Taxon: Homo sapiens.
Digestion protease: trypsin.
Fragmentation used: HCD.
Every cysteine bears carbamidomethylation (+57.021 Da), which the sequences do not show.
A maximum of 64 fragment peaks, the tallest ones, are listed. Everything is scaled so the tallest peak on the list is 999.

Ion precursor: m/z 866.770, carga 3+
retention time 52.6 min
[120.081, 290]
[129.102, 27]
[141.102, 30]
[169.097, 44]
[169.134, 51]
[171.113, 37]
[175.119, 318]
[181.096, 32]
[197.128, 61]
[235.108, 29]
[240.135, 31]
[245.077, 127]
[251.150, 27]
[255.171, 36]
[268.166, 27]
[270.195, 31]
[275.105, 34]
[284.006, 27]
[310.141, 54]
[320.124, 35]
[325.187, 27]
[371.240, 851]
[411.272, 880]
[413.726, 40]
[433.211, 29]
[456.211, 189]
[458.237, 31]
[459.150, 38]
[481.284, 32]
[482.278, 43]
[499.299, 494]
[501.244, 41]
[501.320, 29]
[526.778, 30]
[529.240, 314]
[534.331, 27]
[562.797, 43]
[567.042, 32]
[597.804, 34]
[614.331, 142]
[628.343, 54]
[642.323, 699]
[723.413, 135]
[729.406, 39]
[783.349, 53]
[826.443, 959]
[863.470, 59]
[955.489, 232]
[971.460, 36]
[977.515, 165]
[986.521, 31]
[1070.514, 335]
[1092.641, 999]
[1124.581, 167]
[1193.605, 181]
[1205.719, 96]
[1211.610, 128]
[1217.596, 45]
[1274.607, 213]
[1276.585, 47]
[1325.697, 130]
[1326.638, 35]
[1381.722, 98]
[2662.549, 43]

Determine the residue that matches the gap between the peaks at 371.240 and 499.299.
The gap is 128.059, which matches glutamine (Q), residue mass 128.059.

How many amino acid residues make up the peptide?
It has 24 residues.

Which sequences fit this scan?
[+42.0106]-VLRPPGGGSNFSLGFDEPTEQPVR
Confidence: 0.99
Lower-ranked matches: n/a

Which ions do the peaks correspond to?
120.081: F immonium
169.134: int. PV-CO
171.113: int. LG
175.119: y1
197.128: int. PV
235.108: int. FS
245.077: int. DE
255.171: b2
270.195: int. LR
320.124: int. GFD
325.187: int. QPV
371.240: y3
411.272: b3
413.726: y7 2+
433.211: int. LGFD
456.211: int. PTEQ
482.278: y4-NH3
499.299: y4
562.797: b11 2+
597.804: b12-NH3 2+
628.343: y5
826.443: y7
863.470: b9
955.489: y8
977.515: b10
1070.514: y9
1124.581: b11
1193.605: b12-H2O
1211.610: b12
1217.596: y10
1274.607: y11
1381.722: b14

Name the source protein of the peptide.
Jupiter microtubule associated homolog 1 (JPT1, Q9UK76), residues 20 to 43.